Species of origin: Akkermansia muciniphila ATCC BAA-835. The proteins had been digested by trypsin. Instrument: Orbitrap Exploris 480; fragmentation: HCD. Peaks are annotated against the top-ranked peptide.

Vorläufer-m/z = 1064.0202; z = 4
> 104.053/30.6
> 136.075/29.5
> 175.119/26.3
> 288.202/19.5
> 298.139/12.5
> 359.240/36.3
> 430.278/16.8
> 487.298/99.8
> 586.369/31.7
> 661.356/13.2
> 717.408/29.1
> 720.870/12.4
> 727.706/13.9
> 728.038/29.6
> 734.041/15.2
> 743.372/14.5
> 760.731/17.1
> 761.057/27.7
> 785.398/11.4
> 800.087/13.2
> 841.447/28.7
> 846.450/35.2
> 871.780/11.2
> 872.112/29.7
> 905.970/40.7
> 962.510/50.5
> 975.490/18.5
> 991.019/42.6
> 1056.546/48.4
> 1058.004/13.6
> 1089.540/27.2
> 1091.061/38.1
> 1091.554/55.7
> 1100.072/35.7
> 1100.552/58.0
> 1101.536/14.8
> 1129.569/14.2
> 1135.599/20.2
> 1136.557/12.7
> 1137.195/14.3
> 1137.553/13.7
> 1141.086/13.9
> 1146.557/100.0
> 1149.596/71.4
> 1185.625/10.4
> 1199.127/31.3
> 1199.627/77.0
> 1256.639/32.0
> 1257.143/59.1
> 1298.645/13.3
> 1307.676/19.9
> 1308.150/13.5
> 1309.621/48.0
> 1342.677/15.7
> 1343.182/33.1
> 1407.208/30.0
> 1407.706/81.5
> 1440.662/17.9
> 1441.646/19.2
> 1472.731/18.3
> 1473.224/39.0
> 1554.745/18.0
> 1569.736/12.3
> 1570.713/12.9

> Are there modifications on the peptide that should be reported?
Nope.

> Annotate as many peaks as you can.
175.119 y1 +R
288.202 y2 +I
359.240 y3 +A
430.278 y4 +A
487.298 y5 +G
586.369 y6 +V
717.408 y7 +M
846.450 y8 +E
975.490 y9 +E
1089.540 y10 +N
1146.557 y11 +G
1309.621 y12 +Y
1440.662 y13 +M
743.372 b7
720.870 b13^2
841.447 b16^2 +AGI
905.970 b17^2 +E
962.510 b18^2 +L
991.019 b19^2 +G
1056.546 b20^2 +M
1100.072 b21^2 +S
1149.596 b22^2 +V
1199.127 b23^2 +V
1256.639 b24^2 +D
871.780 b25^3 +T
1342.677 b26^2 +A
1407.208 b27^2 +E
1472.731 b28^2 +M
1136.557 b32^3
1091.061 b21-H2O^2
1091.554 b21-NH3^2
1141.086 b22-NH3^2
1298.645 b25-NH3^2
104.053 imm(M)
136.075 imm(Y)
872.112 b25^3 M+1
1199.627 b23^2 M+1
1257.143 b24^2 M+1
1343.182 b26^2 M+1
1407.706 b27^2 M+1
1473.224 b28^2 M+1

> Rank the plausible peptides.
SALREADEIDALRAGIELGMSVVDTAEMYGNEEMVGAAIR - 99%